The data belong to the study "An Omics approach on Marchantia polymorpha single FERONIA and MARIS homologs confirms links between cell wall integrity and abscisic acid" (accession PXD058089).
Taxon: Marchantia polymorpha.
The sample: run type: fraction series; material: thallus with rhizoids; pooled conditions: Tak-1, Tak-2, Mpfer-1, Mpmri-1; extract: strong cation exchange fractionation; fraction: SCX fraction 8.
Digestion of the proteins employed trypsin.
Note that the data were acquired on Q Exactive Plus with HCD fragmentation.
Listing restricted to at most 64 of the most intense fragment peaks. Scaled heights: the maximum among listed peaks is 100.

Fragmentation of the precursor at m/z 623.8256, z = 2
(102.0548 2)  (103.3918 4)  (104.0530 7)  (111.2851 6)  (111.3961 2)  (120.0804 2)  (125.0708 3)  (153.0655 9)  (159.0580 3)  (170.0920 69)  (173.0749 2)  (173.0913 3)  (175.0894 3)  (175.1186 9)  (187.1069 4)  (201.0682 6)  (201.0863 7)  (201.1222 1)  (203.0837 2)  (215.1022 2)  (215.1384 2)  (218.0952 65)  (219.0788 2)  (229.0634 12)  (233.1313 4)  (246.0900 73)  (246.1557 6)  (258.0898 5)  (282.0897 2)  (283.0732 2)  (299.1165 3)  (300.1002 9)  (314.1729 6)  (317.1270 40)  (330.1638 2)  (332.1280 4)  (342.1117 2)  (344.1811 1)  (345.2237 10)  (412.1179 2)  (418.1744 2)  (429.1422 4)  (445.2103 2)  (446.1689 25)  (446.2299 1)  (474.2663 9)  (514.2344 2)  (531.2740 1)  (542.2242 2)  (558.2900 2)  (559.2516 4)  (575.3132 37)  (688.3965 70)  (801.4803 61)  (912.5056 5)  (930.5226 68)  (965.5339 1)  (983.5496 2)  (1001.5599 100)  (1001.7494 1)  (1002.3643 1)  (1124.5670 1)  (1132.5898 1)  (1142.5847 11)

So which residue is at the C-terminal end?
Arginine, i.e. R.

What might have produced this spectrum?
NMAEIITEVAR - 99%

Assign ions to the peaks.
y9 1001.5599
b2 246.0900
y6 688.3965
y8 930.5226
a2 218.0952
y7 801.4803
b3 317.1270
y5 575.3132
b4 446.1689
b2-NH3 229.0634
y3 345.2237
y1 175.1186
b3-NH3 300.1002
y4 474.2663
int AE 201.0863
imm M 104.0530
int AEI 314.1729
y2 246.1557
y8-H2O 912.5056
b4-NH3 429.1422
int MAE 332.1280
b5 559.2516
b3-H2O 299.1165
int MA-CO 175.0894
int AE-CO 173.0913
int MA 203.0837
y5-NH3 558.2900
y9-H2O 983.5496
int IT 215.1384
int MAEI 445.2103
a4 418.1744
imm E 102.0548
int TEV 330.1638
b5-NH3 542.2242
int ITE 344.1811
y10 1132.5898

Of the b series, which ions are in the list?
b2, b3, b4 and b5.